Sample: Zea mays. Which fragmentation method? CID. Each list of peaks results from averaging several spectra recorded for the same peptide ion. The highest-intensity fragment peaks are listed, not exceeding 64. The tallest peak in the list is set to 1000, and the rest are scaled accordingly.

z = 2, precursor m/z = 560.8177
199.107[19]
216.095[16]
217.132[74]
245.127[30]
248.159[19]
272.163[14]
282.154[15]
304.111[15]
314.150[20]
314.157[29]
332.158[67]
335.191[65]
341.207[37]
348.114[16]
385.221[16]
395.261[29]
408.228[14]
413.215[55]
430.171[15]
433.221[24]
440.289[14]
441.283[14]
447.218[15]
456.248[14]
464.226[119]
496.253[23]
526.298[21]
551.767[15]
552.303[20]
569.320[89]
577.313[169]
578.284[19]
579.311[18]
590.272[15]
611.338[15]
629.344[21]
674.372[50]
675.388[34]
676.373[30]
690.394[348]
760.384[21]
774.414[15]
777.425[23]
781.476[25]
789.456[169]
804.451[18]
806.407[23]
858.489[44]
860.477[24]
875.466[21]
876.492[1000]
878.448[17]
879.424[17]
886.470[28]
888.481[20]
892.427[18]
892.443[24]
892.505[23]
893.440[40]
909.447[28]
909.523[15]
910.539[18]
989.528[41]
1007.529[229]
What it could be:
#1 IMSVLLESTK (confidence 99%)
Modified residues: none | Formula: C49H89N11O16S | Backbone bonds with an ion: 8 of 9 | Stretches of unproven order: T9-K10
What each peak is:
| m/z | ion |
|---|---|
| 217.13 | a2 |
| 245.13 | b2 |
| 248.16 | y2 |
| 314.15 | b3-H2O |
| 332.16 | b3 |
| 335.19 | y3 |
| 413.22 | b4-H2O |
| 464.23 | y4 |
| 526.30 | b5-H2O |
| 552.30 | precursor-NH3^2+ |
| 577.31 | y5 |
| 690.39 | y6 |
| 789.46 | y7 |
| 858.49 | y8-H2O |
| 876.49 | y8 |
| 989.53 | y9-H2O |
| 1007.53 | y9 |